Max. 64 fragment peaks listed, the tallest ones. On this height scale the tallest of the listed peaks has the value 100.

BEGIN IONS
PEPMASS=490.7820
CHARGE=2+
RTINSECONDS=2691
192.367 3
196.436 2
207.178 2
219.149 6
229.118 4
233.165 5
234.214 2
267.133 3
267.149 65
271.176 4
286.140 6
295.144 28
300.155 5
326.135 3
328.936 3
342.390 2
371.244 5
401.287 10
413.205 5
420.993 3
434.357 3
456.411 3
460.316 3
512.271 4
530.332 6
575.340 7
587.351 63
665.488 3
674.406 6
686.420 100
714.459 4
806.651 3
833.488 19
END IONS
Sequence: FFVGEIIR (confident)
Modifications: none
Elemental formula: C48H73N11O11
Calculated mass: 979.5491 Da
Error: +0.4 ppm
Share of listed intensity explained: 79%
Backbone bonds with an ion: 5 of 7
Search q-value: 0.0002
Protein: GTPase Era (era, Q8KFN3)
Residues: 196-203
Precursor neutral mass: 979.549 Da
Order not fixed by the main ion series: I6-R8
Fragment assignments: 401.287 is y3; 530.332 is y4; 587.351 is y5; 686.420 is y6; 833.488 is y7; 295.144 is b2; 271.176 is y2-NH3; 267.149 is a2; 286.140 is internal-VGE; 300.155 is internal-GEI

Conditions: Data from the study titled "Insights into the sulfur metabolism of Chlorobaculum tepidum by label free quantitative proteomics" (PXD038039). The biological source of the sample is Chlorobaculum tepidum TLS. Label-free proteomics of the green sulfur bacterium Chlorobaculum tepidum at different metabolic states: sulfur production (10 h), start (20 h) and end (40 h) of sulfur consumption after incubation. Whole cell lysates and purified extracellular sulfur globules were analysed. The proteins had been digested by trypsin. Fragmentation = HCD.